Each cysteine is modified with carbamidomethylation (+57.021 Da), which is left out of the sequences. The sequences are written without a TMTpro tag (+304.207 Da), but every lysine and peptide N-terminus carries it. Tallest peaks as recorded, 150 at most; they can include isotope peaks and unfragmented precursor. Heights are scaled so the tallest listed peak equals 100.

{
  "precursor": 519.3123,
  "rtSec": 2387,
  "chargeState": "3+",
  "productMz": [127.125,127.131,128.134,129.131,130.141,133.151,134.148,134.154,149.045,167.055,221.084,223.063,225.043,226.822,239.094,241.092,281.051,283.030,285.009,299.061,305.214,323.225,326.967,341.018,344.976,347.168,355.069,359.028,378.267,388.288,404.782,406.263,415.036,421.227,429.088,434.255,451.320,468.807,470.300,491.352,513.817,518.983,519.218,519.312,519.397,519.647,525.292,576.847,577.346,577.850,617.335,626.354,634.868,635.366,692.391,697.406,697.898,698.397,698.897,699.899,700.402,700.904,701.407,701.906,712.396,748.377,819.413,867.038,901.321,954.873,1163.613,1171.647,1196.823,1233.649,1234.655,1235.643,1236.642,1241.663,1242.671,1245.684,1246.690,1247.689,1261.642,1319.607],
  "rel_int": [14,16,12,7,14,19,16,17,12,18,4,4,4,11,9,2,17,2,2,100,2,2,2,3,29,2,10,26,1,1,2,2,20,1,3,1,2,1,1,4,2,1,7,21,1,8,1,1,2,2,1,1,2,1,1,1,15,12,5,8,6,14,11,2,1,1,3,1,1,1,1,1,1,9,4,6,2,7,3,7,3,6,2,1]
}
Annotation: 617.335 y5, 748.377 y6, 819.413 y7, 404.782 b2^2, 470.300 b3^2, 513.817 b4^2, 577.850 b5^2, 634.868 b6^2, 626.354 b6-NH3^2, 519.312 p^3, 305.214 tag ion, 127.125 reporter ion, 127.131 reporter ion, 128.134 reporter ion, 129.131 reporter ion, 130.141 reporter ion, 133.151 reporter ion, 134.148 reporter ion, 134.154 reporter ion, 519.647 p^3 M+1, 635.366 b6^2 M+1
Top hit: KAMSQNLR (probable)
Mods: only the fixed ones
Calculated mass: 1554.9161 Da
Matched intensity: 27%
Bonds covered: 6 of 7

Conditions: Protease used: trypsin. Instrument used: Orbitrap Fusion Lumos.